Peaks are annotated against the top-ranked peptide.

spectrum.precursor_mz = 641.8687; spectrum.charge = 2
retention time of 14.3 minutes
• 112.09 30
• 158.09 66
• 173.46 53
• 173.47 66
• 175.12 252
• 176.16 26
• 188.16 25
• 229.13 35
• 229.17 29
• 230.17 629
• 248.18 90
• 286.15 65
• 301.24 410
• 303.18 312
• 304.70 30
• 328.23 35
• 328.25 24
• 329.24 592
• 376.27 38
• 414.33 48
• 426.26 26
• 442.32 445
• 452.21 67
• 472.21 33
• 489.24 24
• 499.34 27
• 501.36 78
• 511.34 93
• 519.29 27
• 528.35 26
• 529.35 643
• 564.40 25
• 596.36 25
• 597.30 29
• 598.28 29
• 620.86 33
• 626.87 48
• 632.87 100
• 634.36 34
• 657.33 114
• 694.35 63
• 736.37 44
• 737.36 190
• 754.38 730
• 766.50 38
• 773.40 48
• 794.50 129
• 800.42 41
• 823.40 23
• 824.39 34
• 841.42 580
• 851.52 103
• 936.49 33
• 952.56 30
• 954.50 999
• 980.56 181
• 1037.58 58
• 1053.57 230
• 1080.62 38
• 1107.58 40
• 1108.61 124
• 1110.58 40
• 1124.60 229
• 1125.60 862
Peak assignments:
| m/z | ion |
|---|---|
| 112.09 | immonium R-NH3 |
| 158.09 | y1-NH3 |
| 175.12 | y1 |
| 229.13 | y2-NH3 |
| 230.17 | intact tag |
| 286.15 | y3-NH3 |
| 301.24 | a1 |
| 303.18 | y3 |
| 329.24 | b1 |
| 414.33 | a2 |
| 442.32 | b2 |
| 452.21 | internal-PPAGE |
| 472.21 | y5-NH3 |
| 489.24 | y5 |
| 501.36 | a3 |
| 511.34 | b3-H2O |
| 529.35 | b3 |
| 632.87 | prec-H2O²⁺ |
| 657.33 | y7 |
| 736.37 | y8-H2O |
| 737.36 | y8-NH3 |
| 754.38 | y8 |
| 766.50 | a6 |
| 794.50 | b6 |
| 823.40 | y9-H2O |
| 824.39 | y9-NH3 |
| 841.42 | y9 |
| 851.52 | b7 |
| 936.49 | y10-H2O |
| 952.56 | a8 |
| 954.50 | y10 |
| 980.56 | b8 |
| 1037.58 | b9 |
Rank 1: [TMT6plex]-VLSPPAGEGAR
Est. probability: 99%
Also possible: none found
Modified residues: a TMT 6/10/11-plex tag on the N-terminus | Calculated mass: 1281.7244 Da | Backbone bonds with an ion: 9 of 10 | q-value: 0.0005 | Organism: Chaetomium thermophilum | Order not shown by the fragments: P5-A6

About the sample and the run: The sample was prepared from Thermochaetoides thermophila. The sample: strain: CGMCC 3.17990; material: mycelium; medium: CCM medium; time: 3 days growth; temperature: 30, 50 and 55 °C mixed in one TMT set; fraction: 5. Digestion was done with trypsin. Mass spectrometer Q Exactive Plus, fragmentation HCD.